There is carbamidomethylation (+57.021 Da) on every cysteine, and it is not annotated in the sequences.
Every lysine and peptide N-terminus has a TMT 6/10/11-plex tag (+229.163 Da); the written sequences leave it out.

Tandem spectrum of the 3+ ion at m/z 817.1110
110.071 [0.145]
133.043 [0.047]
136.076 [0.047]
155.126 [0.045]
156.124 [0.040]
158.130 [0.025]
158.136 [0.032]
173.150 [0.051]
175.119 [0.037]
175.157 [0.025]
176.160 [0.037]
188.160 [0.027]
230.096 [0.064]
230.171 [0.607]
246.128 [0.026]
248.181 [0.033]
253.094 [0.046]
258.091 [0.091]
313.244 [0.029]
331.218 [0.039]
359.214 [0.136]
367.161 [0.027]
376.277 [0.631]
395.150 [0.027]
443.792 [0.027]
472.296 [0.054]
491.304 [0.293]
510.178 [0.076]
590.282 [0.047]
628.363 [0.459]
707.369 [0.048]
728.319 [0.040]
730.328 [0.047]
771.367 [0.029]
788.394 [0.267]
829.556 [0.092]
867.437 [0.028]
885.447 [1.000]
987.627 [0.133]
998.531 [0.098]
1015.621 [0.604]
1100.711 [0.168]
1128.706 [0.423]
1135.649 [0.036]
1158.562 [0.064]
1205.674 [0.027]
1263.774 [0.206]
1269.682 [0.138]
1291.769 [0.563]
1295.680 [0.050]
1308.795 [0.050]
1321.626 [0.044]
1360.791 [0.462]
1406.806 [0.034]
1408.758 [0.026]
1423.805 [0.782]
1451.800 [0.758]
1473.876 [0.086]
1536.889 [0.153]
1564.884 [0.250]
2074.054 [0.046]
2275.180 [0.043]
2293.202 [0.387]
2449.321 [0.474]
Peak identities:
- 376.277: y1 +K
- 491.304: y2 +D
- 628.363: y3 +H
- 788.394: y4 +C
- 885.447: y5 +P
- 998.531: y6 +L
- 1158.562: y7 +C
- 1321.626: y8 +Y
- 359.214: b1 +E
- 472.296: b2 +L
- 829.556: b3 +K
- 443.792: b4++ +G
- 1015.621: b5 +E
- 1128.706: b6 +L
- 1291.769: b7 +Y
- 1451.800: b8 +C
- 1564.884: b9 +L
- 2074.054: b13
- 771.367: y4-NH3
- 867.437: y5-H2O
- 331.218: a1
- 987.627: a5
- 1100.711: a6
- 1263.774: a7
- 1423.805: a8
- 1536.889: a9
- 2449.321: p
- 230.096: internal PC-CO
- 253.094: internal HD
- 258.091: internal PC
- 395.150: internal PCH
- 510.178: internal PCHD
- 110.071: imm. H
- 133.043: imm. C(cam)
- 136.076: imm. Y
- 230.171: whole tag
Peptide: ELKGELYCLPCHDK
How sure: 99%
Mods: only the fixed ones
Elemental formula: C100[13C]12H180N23[15N]3O30S2
Theoretical neutral mass: 2448.3114 Da
Precursor mass error: -0.1 ppm
Share of listed intensity explained: 82%
Cleavages seen: 13 of 13
Observed mass: 2448.311 Da
Stretches of unproven order: none

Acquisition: Sample source (organism): Homo sapiens. Sample conditions: strain: iPSC line with NKX2-1 GFP and SFTPC tdTomato reporters; material: iPSC-derived alveolar epithelial type 2 cells; genotype: doxycycline-inducible KRAS G12D in AAVS1; extract: whole proteome; tmt mix: doxycycline vs vehicle. The peptides result from digestion with trypsin. Spectra were acquired on Q Exactive HF-X. Fragment peaks have been charge-reduced to 1+ wherever their charge could be determined.